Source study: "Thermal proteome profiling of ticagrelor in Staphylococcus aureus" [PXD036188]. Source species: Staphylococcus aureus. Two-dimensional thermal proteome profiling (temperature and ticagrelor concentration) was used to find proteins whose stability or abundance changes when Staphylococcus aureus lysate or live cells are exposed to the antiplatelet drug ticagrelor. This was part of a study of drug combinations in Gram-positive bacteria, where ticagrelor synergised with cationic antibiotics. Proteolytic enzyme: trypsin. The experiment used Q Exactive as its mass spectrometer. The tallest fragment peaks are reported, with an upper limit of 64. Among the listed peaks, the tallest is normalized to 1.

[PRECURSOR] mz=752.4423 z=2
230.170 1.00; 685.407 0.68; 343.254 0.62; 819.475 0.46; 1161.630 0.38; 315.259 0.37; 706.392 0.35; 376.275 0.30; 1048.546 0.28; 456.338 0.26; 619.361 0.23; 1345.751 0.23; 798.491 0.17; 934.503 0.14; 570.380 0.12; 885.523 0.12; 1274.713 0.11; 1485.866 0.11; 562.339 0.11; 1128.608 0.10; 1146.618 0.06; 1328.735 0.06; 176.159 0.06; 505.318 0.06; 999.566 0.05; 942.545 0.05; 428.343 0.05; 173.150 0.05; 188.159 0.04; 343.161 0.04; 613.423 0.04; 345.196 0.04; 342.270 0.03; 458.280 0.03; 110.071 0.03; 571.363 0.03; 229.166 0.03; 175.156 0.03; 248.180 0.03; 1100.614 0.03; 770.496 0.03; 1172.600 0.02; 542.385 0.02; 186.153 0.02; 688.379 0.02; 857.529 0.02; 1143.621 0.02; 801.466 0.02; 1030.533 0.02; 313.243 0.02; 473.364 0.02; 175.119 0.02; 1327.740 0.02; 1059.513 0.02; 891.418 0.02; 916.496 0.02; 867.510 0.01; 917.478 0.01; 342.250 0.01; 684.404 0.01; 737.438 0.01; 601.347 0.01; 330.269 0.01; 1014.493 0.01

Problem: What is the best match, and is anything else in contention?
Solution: [TMT6plex]-IINDLSGGEK[TMT6plex], confident

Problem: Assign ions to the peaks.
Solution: y1 +K[TMT6plex] 376.275, y2 +E 505.318, y3 +G 562.339, y4 +G 619.361, y5 +S 706.392, y6 +L 819.475, y7 +D 934.503, y8 +N 1048.546, y9 +I 1161.630, b1 +[TMT6plex]-I 343.254, b2 +I 456.338, b3 +N 570.380, b4 +D 685.407, b5 +L 798.491, b6 +S 885.523, b7 +G 942.545, b8 +G 999.566, b9 +E 1128.608, y4-H2O 601.347, y5-H2O 688.379, y6-H2O 801.466, y7-H2O 916.496, y7-NH3 917.478, y8-H2O 1030.533, y9-H2O 1143.621, b6-H2O 867.510, a1 315.259, a2 428.343, a3 542.385, a5 770.496, a6 857.529, a9 1100.614, int IND 343.161, tag ion 230.170

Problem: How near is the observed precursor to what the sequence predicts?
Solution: Error in ppm: -0.6 (calculated m/z 752.4428).

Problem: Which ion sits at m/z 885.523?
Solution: The peak at m/z 885.523 comes from b6, that is, the first 6 residues (IINDLS), charge 1+.

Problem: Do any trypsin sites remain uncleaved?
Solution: Zero missed sites.